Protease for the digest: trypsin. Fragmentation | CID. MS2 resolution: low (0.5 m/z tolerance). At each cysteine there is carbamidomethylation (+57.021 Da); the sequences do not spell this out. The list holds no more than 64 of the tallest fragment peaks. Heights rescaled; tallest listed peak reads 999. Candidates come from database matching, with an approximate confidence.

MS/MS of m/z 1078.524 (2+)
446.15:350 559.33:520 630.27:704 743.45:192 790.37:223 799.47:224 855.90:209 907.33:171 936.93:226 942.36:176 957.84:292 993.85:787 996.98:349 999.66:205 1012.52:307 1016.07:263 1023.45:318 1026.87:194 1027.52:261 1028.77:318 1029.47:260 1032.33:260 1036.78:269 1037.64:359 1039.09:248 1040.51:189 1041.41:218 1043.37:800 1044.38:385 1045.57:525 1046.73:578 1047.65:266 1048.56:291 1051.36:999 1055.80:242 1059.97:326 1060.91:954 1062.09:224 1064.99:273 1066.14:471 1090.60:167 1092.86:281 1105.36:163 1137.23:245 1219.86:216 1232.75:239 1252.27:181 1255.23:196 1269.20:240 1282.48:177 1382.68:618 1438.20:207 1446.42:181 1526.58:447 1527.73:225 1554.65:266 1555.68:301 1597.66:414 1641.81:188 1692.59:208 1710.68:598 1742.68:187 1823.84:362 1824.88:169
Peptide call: AVAGDTSGDYESM[Oxidation]LLALLGKE [99%]
Modifications: oxidation on M13 | Intensity explained: 37% | Bonds covered: 13 of 20 | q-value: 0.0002
Peaks accounted for:
446.15 350 y4+
559.33 520 y5+
630.27 704 y6+
743.45 192 y7+
790.37 223 ?
799.47 224 ?
855.90 209 ?
907.33 171 ?
936.93 226 ?
942.36 176 ?
957.84 292 y18++
993.85 787 y19++
996.98 349 ?
999.66 205 ?
1012.52 307 ?
1016.07 263 ?
1023.45 318 ?
1026.87 194 ?
1027.52 261 ?
1028.77 318 ?
1029.47 260 ?
1032.33 260 ?
1036.78 269 ?
1037.64 359 ?
1039.09 248 ?
1040.51 189 ?
1041.41 218 ?
1043.37 800 y20++
1044.38 385 ?
1045.57 525 ?
1046.73 578 ?
1047.65 266 ?
1048.56 291 ?
1051.36 999 ?
1055.80 242 ?
1059.97 326 ?
1060.91 954 ?
1062.09 224 ?
1064.99 273 ?
1066.14 471 ?
1090.60 167 y10+
1092.86 281 ?
1105.36 163 ?
1137.23 245 ?
1219.86 216 ?
1232.75 239 ?
1252.27 181 ?
1255.23 196 ?
1269.20 240 ?
1282.48 177 b13-H2O+
1382.68 618 y12+
1438.20 207 ?
1446.42 181 ?
1526.58 447 b15+
1527.73 225 b15+ isotope
1554.65 266 y14+
1555.68 301 y14+ isotope
1597.66 414 b16+
1641.81 188 y15+
1692.59 208 ?
1710.68 598 b17+
1742.68 187 y16+
1823.84 362 b18+
1824.88 169 b18+ isotope